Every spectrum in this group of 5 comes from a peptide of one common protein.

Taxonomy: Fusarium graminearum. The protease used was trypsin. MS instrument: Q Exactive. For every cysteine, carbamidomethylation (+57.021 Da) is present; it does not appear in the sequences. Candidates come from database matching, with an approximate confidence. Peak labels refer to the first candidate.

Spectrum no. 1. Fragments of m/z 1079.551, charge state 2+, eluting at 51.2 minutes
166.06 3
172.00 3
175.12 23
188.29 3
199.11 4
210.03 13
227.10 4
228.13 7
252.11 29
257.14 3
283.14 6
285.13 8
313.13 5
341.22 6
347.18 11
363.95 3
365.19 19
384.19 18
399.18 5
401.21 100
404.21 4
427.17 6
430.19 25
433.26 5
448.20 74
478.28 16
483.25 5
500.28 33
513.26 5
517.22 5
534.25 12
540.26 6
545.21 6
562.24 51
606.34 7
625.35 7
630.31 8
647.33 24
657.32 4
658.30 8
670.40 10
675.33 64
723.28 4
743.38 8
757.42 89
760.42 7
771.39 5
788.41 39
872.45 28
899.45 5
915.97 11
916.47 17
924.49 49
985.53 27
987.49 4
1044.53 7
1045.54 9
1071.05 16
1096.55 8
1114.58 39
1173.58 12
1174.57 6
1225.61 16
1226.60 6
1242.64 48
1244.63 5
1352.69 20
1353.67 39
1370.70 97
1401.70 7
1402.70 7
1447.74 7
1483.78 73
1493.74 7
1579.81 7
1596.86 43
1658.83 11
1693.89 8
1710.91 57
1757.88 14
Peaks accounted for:
m/z 175.12: y1
m/z 401.21: y3
m/z 500.28: y4
m/z 670.40: y6
m/z 757.42: y7
m/z 872.45: y8
m/z 985.53: y9
m/z 1114.58: y10
m/z 1242.64: y11
m/z 1370.70: y12
m/z 1483.78: y13
m/z 1596.86: y14
m/z 1710.91: y15
m/z 924.49: y16++
m/z 448.20: b3
m/z 562.24: b4
m/z 675.33: b5
m/z 788.41: b6
m/z 916.47: b7
m/z 1044.53: b8
m/z 1173.58: b9
m/z 1658.83: b14
m/z 1757.88: b15
m/z 384.19: y3-NH3
m/z 1225.61: y11-NH3
m/z 1352.69: y12-H2O
m/z 1353.67: y12-NH3
m/z 1693.89: y15-NH3
m/z 915.97: y16-NH3++
m/z 430.19: b3-H2O
m/z 545.21: b4-NH3
m/z 658.30: b5-NH3
m/z 899.45: b7-NH3
m/z 283.14: a2
m/z 534.25: a4
m/z 647.33: a5
m/z 760.42: a6
m/z 1071.05: precursor-NH3++
m/z 199.11: internal-PE-CO
m/z 227.10: internal-PE
m/z 228.13: internal-NL
m/z 252.11: internal-HN
m/z 257.14: internal-FH-CO
m/z 285.13: internal-FH
m/z 341.22: internal-NLI
m/z 365.19: internal-HNL
m/z 399.18: internal-FHN
m/z 478.28: internal-HNLI
m/z 1045.54: b8 isotope
Ranking:
1) YFHNLIQQEIDSGIVPER (prob. 99%)

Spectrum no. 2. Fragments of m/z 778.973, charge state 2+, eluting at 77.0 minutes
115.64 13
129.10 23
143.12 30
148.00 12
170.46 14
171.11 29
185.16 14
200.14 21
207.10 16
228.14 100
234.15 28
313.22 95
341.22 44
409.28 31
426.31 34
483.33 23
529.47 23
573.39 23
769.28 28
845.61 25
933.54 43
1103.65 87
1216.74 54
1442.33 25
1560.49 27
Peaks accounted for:
m/z 234.15: y2
m/z 933.54: y8
m/z 1103.65: y10
m/z 1216.74: y11
m/z 171.11: b2
m/z 228.14: b3
m/z 341.22: b4
m/z 129.10: y1-H2O
m/z 143.12: a2
m/z 200.14: a3
m/z 313.22: a4
Ranking:
1) LGGILGLSSWLLLSK (prob. 99%)

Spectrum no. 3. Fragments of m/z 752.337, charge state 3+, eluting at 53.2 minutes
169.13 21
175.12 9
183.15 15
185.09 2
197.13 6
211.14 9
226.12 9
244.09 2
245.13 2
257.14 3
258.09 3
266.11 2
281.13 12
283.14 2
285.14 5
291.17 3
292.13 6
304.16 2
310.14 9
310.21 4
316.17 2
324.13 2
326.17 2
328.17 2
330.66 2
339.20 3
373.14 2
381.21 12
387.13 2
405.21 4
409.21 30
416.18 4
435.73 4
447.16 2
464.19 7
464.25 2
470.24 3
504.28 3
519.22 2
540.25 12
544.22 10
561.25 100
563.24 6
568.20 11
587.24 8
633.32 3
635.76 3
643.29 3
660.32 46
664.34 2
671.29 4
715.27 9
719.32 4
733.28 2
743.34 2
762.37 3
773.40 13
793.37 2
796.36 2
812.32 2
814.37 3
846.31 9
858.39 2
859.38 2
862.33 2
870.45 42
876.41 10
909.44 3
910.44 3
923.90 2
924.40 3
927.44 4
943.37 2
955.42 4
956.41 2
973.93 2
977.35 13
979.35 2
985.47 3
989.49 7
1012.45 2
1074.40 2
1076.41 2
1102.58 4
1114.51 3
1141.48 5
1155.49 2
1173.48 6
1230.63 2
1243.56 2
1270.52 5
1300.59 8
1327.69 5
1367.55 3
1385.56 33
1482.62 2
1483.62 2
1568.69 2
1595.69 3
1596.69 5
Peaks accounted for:
m/z 175.12: y1
m/z 304.16: y2
m/z 464.19: y3
m/z 561.25: y4
m/z 281.13: y4++
m/z 660.32: y5
m/z 330.66: y5++
m/z 773.40: y6
m/z 870.45: y7
m/z 435.73: y7++
m/z 985.47: y8
m/z 1114.51: y9
m/z 1243.56: y10
m/z 1300.59: y11
m/z 719.32: y12++
m/z 858.39: y14++
m/z 923.90: y15++
m/z 310.14: b3
m/z 409.21: b4
m/z 540.25: b5
m/z 671.29: b6
m/z 955.42: b8
m/z 1012.45: b9
m/z 1141.48: b10
m/z 1270.52: b11
m/z 635.76: b11++
m/z 1385.56: b12
m/z 1482.62: b13
m/z 1595.69: b14
m/z 447.16: y3-NH3
m/z 544.22: y4-NH3
m/z 643.29: y5-NH3
m/z 292.13: b3-H2O
m/z 1367.55: b12-H2O
m/z 185.09: a2
m/z 381.21: a4
m/z 169.13: internal-PV-CO
m/z 183.15: internal-PI-CO
m/z 197.13: internal-PV
m/z 211.14: internal-PI
m/z 257.14: internal-FH-CO
m/z 258.09: internal-PC
m/z 285.14: internal-FH
m/z 310.21: internal-PIV
m/z 324.13: internal-HGE
m/z 326.17: internal-DPI
m/z 328.17: internal-PVM
m/z 387.13: internal-PCE
m/z 416.18: internal-MFH
m/z 743.34: internal-PVMMFH
m/z 924.40: y15++ isotope
m/z 1483.62: b13 isotope
m/z 1596.69: b14 isotope
Ranking:
1) (-17.03)-QTPVMMFHGEEDPIVPCER (prob. 99%)

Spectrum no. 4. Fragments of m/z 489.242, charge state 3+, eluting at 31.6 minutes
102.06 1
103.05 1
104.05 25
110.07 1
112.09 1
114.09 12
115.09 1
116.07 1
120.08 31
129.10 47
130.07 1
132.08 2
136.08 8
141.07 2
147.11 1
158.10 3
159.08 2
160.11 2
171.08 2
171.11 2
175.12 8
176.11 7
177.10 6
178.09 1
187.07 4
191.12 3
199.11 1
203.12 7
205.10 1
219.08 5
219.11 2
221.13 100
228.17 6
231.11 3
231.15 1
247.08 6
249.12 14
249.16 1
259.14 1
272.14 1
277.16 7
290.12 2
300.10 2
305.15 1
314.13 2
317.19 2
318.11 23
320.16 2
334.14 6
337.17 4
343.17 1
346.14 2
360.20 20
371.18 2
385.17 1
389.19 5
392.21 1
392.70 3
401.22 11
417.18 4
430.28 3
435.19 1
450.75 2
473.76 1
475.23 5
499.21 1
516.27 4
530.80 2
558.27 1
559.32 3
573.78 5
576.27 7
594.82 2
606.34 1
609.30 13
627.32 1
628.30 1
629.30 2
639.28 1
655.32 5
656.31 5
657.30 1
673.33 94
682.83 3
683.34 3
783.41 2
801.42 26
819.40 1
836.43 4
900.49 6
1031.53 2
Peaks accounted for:
m/z 175.12: y1
m/z 360.20: y3
m/z 475.23: y4
m/z 576.27: y5
m/z 673.33: y6
m/z 337.17: y6++
m/z 801.42: y7
m/z 401.22: y7++
m/z 900.49: y8
m/z 450.75: y8++
m/z 1031.53: y9
m/z 516.27: y9++
m/z 573.78: y10++
m/z 609.30: y11++
m/z 682.83: y12++
m/z 249.12: b2
m/z 320.16: b3
m/z 435.19: b4
m/z 272.14: y2-NH3
m/z 343.17: y3-NH3
m/z 558.27: y5-H2O
m/z 655.32: y6-H2O
m/z 783.41: y7-H2O
m/z 392.21: y7-H2O++
m/z 392.70: y7-NH3++
m/z 231.11: b2-H2O
m/z 417.18: b4-H2O
m/z 221.13: a2
m/z 159.08: internal-AD-CO
m/z 171.11: internal-PT-CO
m/z 187.07: internal-AD
m/z 191.12: internal-FA-CO
m/z 199.11: internal-PT
m/z 219.08: internal-DM-CO
m/z 219.11: internal-FA
m/z 228.17: internal-VK
m/z 247.08: internal-DM
m/z 314.13: internal-PTD
m/z 318.11: internal-ADM
m/z 334.14: internal-FAD
m/z 346.14: internal-DMV
m/z 385.17: internal-PTDA
m/z 499.21: internal-PTDAN
m/z 104.05: imm(M)
m/z 112.09: imm(R-NH3)
m/z 120.08: imm(F)
m/z 683.34: y12++ isotope
Ranking:
1) TFADMVKPTDANR (prob. 99%)

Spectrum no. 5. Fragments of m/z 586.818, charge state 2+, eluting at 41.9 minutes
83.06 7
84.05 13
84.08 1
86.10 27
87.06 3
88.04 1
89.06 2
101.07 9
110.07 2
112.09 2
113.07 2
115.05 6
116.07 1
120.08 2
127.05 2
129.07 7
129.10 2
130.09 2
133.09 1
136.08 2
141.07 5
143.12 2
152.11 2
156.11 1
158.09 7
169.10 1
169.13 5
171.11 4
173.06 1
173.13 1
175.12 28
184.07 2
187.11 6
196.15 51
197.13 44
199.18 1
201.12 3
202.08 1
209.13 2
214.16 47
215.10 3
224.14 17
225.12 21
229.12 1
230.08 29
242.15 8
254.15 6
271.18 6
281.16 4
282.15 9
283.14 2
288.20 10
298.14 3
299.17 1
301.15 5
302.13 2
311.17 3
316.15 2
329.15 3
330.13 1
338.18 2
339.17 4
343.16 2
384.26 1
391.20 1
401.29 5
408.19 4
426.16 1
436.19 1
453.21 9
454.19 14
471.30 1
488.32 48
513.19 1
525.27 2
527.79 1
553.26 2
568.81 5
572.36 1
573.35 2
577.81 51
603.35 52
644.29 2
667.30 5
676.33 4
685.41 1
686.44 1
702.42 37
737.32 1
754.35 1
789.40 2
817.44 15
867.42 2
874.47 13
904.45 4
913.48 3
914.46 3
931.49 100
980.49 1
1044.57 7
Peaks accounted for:
m/z 175.12: y1
m/z 288.20: y2
m/z 401.29: y3
m/z 488.32: y4
m/z 603.35: y5
m/z 702.42: y6
m/z 817.44: y7
m/z 874.47: y8
m/z 931.49: y9
m/z 1044.57: y10
m/z 242.15: b2
m/z 299.17: b3
m/z 158.09: y1-NH3
m/z 384.26: y3-NH3
m/z 471.30: y4-NH3
m/z 913.48: y9-H2O
m/z 914.46: y9-NH3
m/z 224.14: b2-H2O
m/z 225.12: b2-NH3
m/z 281.16: b3-H2O
m/z 282.15: b3-NH3
m/z 338.18: b4-H2O
m/z 339.17: b4-NH3
m/z 453.21: b5-H2O
m/z 454.19: b5-NH3
m/z 553.26: b6-NH3
m/z 667.30: b7-H2O
m/z 867.42: b9-H2O
m/z 101.07: a1
m/z 214.16: a2
m/z 271.18: a3
m/z 577.81: precursor-H2O++
m/z 87.06: internal-GG-CO
m/z 115.05: internal-GG
m/z 143.12: internal-LG-CO
m/z 171.11: internal-LG
m/z 173.06: internal-GD
m/z 173.13: internal-SL-CO
m/z 187.11: internal-DV-CO
m/z 201.12: internal-SL
m/z 215.10: internal-DV
m/z 230.08: internal-GGD
m/z 298.14: internal-DSL-H2O
m/z 302.13: internal-VDS
m/z 316.15: internal-DSL
m/z 329.15: internal-GGDV
m/z 330.13: internal-DVD
m/z 343.16: internal-LGGD
m/z 84.05: imm(Q-NH3)
m/z 86.10: imm(L/I)
m/z 88.04: imm(D)
m/z 112.09: imm(R-NH3)
Ranking:
1) QLGGDVDSLIR (prob. 99%)

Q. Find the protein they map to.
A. Acyl-protein thioesterase 1 (FGRAMPH1_01T20223, Q4I8Q4, Gibberella zeae).

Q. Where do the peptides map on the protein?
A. QLGGDVDSLIR (78-88), YFHNLIQQEIDSGIVPER (101-118), LGGILGLSSWLLLSK (142-156), TFADMVKPTDANR (157-169), QTPVMMFHGEEDPIVPCER (170-188).

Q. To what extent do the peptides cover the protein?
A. Of the 235 residues in the protein, the peptides cover 76, or 32%.